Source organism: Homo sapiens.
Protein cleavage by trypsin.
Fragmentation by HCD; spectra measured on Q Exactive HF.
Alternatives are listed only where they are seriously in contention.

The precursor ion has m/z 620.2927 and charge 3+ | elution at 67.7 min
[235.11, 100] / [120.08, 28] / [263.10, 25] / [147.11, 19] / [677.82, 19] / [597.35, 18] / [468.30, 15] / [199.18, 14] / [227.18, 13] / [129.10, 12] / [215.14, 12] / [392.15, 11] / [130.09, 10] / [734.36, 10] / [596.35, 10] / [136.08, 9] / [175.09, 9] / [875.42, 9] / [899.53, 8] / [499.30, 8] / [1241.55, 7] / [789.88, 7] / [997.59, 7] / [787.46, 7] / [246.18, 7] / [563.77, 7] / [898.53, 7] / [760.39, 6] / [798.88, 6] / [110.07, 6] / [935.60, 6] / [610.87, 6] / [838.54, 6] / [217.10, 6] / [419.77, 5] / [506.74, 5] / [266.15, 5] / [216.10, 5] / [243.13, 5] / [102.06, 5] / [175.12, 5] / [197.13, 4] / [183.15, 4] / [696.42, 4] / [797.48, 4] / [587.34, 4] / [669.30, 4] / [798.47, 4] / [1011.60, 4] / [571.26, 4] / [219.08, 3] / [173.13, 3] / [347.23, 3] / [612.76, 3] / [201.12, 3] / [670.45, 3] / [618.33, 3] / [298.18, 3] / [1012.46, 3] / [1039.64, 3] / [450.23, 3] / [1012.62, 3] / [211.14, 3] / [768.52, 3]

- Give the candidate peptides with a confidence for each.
  DFEIIDNHDYSYTVK
Certainty: 99%

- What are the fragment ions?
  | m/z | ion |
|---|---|
| 147.11 | y(1) |
| 246.18 | y(2) |
| 347.23 | y(3) |
| 760.39 | y(6) |
| 875.42 | y(7) |
| 506.74 | y(8)(2+) |
| 563.77 | y(9)(2+) |
| 1241.55 | y(10) |
| 677.82 | y(11)(2+) |
| 734.36 | y(12)(2+) |
| 798.88 | y(13)(2+) |
| 263.10 | b(2) |
| 392.15 | b(3) |
| 129.10 | y(1)-18 |
| 130.09 | y(1)-17 |
| 612.76 | y(10)-17(2+) |
| 669.30 | y(11)-17(2+) |
| 789.88 | y(13)-18(2+) |
| 235.11 | a(2) |
| 173.13 | int(TV-28) |
| 199.18 | int(II-28) |
| 201.12 | int(TV) |
| 215.14 | int(EI-28) |
| 227.18 | int(II) |
| 243.13 | int(EI) |
| 102.06 | immonium E |
| 110.07 | immonium H |
| 120.08 | immonium F |
| 136.08 | immonium Y |